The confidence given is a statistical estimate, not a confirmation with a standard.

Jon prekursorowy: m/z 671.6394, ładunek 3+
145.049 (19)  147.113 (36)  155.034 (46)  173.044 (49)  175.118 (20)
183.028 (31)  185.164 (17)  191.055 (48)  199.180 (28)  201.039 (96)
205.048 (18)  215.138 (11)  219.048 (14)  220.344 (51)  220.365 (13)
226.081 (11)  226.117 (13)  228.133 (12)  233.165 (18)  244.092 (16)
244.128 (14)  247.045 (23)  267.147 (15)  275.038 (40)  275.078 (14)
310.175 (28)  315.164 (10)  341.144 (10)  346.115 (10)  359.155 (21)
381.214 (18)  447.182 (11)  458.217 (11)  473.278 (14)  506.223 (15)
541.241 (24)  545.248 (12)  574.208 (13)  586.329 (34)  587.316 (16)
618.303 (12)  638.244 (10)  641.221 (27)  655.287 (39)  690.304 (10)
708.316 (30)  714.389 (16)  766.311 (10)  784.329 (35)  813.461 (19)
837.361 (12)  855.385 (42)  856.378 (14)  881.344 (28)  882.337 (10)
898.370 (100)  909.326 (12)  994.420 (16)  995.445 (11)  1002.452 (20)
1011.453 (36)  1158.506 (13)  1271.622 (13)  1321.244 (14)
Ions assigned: 147.113 -> y1, 310.175 -> y2, 381.214 -> y3, 541.241 -> y4, 655.287 -> y5, 784.329 -> y6, 898.370 -> y7, 1011.453 -> y8, 506.223 -> y8²⁺, 1158.506 -> y9, 244.128 -> b2, 359.155 -> b3, 458.217 -> b4, 545.248 -> b5, 708.316 -> b6, 855.385 -> b7, 1002.452 -> b8, 766.311 -> y6-H2O, 881.344 -> y7-NH3, 994.420 -> y8-NH3, 226.117 -> b2-H2O, 341.144 -> b3-H2O, 690.304 -> b6-H2O, 226.081 -> int. NE-H2O, 228.133 -> int. LN, 244.092 -> int. NE, 275.078 -> int. NC[Carbamidomethyl], 346.115 -> int. NC[Carbamidomethyl]A
Leading candidate: DKDVSYFFLNENC[Carbamidomethyl]AYK, probability 99%
Mods: carbamidomethylation on C13 | Mass error: -1.1 ppm | Intensity explained: 44% | Protein match: Serine/threonine protein kinase VPS15, putative (PF3D7_0823000, Q8IB64) | Taxon: Plasmodium falciparum | Order not fixed by the main ion series: D1-K2

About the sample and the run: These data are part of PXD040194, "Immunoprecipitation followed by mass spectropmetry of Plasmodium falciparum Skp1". Sample organism: Plasmodium falciparum 3D7. Cleavage enzyme: trypsin. Fragment spectra were generated by HCD and measured on Q Exactive HF.